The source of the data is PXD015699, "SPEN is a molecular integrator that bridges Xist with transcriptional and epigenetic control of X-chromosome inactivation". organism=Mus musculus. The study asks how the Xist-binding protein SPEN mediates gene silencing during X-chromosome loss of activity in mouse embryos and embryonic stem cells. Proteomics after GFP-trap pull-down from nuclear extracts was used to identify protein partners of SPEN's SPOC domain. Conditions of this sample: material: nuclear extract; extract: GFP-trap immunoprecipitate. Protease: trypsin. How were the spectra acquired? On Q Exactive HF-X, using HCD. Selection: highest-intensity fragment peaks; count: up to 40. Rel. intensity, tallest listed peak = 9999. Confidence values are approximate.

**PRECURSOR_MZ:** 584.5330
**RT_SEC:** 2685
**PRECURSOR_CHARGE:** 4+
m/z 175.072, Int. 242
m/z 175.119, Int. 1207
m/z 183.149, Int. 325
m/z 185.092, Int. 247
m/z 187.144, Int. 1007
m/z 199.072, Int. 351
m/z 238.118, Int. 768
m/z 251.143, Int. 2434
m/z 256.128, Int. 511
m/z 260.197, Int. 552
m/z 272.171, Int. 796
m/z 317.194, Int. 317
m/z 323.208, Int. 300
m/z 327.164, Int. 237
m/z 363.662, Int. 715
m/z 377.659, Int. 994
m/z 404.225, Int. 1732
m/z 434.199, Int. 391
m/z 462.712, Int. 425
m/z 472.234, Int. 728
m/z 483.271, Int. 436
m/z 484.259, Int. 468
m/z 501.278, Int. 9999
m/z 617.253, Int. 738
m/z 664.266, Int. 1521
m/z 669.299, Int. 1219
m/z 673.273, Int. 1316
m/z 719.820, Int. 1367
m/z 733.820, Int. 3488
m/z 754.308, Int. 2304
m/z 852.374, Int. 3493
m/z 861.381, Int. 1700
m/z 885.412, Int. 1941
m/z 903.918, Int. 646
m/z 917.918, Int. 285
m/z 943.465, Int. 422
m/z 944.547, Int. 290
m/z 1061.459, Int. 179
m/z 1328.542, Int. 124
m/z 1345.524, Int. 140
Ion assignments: 175.12 y1 +R, 317.19 y3 +AA, 404.23 y4 +S, 501.28 y5 +P, 251.14 y5^2+, 669.30 b11^2+, 733.82 b12^2+ +E, 861.38 b15^2+ +PGT, 917.92 b16^2+ +I, 483.27 y5-18, 852.37 b15-18^2+, 185.09 PS internal, 238.12 PGT-18 internal, 256.13 PGT internal, 327.16 PSAA internal
Peptide candidates: {"MGDRDLRTDYNEPGTIPSAAR": "good, 90%"}
Theoretical neutral mass: 2334.1023 Da
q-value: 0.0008
Protein match: Msx2-interacting protein (Spen, Q62504)
Stretches of unproven order: M1-N11, P13-T15